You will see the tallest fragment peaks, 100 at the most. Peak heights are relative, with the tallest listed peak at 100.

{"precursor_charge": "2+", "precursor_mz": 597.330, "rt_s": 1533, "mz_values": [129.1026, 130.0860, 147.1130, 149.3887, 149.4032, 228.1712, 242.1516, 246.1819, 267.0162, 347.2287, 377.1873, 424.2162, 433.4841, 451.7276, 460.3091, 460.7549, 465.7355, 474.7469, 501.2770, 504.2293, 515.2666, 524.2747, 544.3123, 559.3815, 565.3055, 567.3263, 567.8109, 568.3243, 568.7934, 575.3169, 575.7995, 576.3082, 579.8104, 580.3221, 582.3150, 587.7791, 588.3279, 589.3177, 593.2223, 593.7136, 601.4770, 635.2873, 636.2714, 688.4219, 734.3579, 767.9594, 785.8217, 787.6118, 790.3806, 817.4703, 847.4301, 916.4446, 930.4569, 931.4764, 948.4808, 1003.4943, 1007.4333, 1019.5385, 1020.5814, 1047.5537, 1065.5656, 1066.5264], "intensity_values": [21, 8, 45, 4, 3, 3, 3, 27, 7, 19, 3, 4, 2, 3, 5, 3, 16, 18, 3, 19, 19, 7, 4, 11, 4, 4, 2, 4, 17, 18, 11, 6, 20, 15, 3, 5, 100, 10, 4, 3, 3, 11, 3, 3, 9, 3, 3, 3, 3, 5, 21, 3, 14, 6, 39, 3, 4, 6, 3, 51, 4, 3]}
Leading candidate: GYREEVLTVK
How sure: almost certain
Could also be: none close
Modifications: none; Formula: C53H88N14O17; Calculated mass: 1192.6452 Da; Explained intensity: 67%; Residues whose order the peaks leave open: G1-R3
Annotation: 147.11 [y1]; 246.18 [y2]; 347.23 [y3]; 460.31 [y4]; 559.38 [y5]; 688.42 [y6]; 817.47 [y7]; 377.19 [b3]; 635.29 [b5]; 734.36 [b6]; 847.43 [b7]; 424.22 [b7(2+)]; 948.48 [b8]; 474.75 [b8(2+)]; 1047.55 [b9]; 524.27 [b9(2+)]; 129.10 [y1-H2O]; 130.09 [y1-NH3]; 228.17 [y2-H2O]; 930.46 [b8-H2O]; 465.74 [b8-H2O(2+)]; 515.27 [b9-H2O(2+)]; 588.33 [p-H2O(2+)]

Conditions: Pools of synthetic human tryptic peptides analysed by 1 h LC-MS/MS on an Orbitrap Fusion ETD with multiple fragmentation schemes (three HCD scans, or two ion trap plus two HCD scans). The sample: run type: standard. MS/MS fragmentation: HCD. These are synthetic peptides, not a digest.